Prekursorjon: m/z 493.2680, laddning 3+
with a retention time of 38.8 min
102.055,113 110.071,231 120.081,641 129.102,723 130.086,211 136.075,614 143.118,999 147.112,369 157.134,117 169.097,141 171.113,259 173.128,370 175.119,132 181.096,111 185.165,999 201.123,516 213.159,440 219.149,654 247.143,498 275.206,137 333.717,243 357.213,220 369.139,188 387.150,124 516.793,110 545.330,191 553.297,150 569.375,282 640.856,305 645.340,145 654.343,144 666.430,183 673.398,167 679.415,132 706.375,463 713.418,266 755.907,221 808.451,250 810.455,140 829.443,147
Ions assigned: {"y1+ +K": 147.112, "y2+ +K": 275.206, "y5+ +YLQ": 679.415, "y6+ +E": 808.451, "y10++": 654.343, "b2+ +AV": 171.113, "y1-H2O+": 129.102, "y1-NH3+": 130.086, "y8-NH3++": 516.793, "y10-H2O++": 645.340, "a2+": 143.118, "internal-EEQ-H2O": 369.139, "internal-EEQ": 387.150, "immonium E": 102.055, "immonium Y": 136.075}
Best candidate: AVEEQIEYLQKK
Certainty: 90%
Precursor error: -0.2 ppm; Intensity explained: 37%; Bonds covered: 5 of 11; Source protein: E3 ubiquitin-protein ligase BRE1A (RNF20, Q5VTR2); Position in protein: 706-717; Order taken from the database: A1-V2, E3-I6, Y8-Q10

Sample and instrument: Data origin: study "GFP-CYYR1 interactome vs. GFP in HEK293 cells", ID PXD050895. Material from Homo sapiens was analysed. The proteins were cleaved with trypsin. Mass spectrometer Q Exactive HF-X, fragmentation HCD.